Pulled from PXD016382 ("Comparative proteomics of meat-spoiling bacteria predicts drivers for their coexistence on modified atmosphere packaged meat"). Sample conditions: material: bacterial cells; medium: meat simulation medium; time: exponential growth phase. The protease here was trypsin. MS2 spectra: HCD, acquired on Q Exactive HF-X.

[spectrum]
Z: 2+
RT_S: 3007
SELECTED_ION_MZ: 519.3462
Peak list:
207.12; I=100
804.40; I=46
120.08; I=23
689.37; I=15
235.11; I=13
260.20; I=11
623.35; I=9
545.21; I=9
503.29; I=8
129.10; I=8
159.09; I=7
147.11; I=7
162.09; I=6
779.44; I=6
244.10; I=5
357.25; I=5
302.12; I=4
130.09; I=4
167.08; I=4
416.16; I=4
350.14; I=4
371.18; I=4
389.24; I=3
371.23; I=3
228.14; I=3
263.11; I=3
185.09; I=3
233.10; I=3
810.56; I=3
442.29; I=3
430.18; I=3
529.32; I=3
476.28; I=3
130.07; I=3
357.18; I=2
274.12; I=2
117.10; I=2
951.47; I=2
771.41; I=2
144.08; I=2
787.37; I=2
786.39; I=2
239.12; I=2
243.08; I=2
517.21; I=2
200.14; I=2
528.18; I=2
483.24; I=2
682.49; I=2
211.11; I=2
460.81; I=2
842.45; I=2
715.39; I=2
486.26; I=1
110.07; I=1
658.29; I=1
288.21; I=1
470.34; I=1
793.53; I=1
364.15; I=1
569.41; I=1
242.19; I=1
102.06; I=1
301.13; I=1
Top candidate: VQQLVLPIK (prob. 90%)
Calculated mass: 1036.6645 Da
Mass error: +12.9 ppm
Explained intensity: 13%
Cleavages seen: 7 of 8
Protein match: Integrase/recombinase plasmid associated, putative (C122C_1077, A0ABM9V5E7)
Taxon: Leuconostoc gasicomitatum
Neutral mass: 1036.678 Da
Labelled peaks: 147.11 [y1] | 260.20 [y2] | 357.25 [y3] | 470.34 [y4] | 569.41 [y5] | 682.49 [y6] | 810.56 [y7] | 228.14 [b2] | 129.10 [y1-H2O] | 130.09 [y1-NH3] | 242.19 [y2-H2O] | 793.53 [y7-NH3] | 211.11 [b2-NH3] | 200.14 [a2]
Further peaks fit a co-eluting peptide: SFDWNELK (2+), giving 235.11 [b2] | 350.14 [b3] | 389.24 [y3] | 503.29 [y4] | 689.37 [y5] | 804.40 [y6] | 951.47 [y7]